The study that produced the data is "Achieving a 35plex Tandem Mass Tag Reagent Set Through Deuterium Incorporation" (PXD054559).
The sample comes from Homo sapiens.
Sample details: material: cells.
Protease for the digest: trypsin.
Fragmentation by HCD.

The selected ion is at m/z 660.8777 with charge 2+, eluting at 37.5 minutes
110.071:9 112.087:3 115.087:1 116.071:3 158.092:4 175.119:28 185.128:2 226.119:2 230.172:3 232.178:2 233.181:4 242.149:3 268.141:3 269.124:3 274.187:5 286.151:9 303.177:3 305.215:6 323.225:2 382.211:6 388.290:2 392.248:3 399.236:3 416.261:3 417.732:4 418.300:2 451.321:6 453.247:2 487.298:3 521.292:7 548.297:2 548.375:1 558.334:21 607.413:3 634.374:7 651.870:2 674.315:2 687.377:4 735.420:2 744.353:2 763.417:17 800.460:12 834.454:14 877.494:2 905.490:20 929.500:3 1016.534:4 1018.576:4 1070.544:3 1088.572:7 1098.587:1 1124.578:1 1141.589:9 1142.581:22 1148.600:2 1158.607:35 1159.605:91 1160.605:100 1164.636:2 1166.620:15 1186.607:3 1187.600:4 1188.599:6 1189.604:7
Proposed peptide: (tmtpro)-SELEAALQR
Certainty: 0.99
PTMs: a TMTpro tag on the N-terminus
Calculated mass: 1319.7370 Da
Matched intensity: 32%
Bond coverage: 8 of 8
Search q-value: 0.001
Peptide ends: one end was not made by the enzyme
Residues the ladder does not order: none
Peak annotations:
y(1)	175.119
y(2)	303.177
y(3)	416.261
y(4)	487.298
y(5)	558.334
y(6)	687.377
y(7)	800.460
y(8)	929.500
b(1)	392.248
b(2)	521.292
b(3)	634.374
b(4)	763.417
b(5)	834.454
b(6)	905.490
b(7)	1018.576
y(1)-NH3	158.092
y(2)-NH3	286.151
y(3)-NH3	399.236
a(4)	735.420
a(6)	877.494
p-H2O^2	651.870
imm R-NH3	112.087
cleaved tag	305.215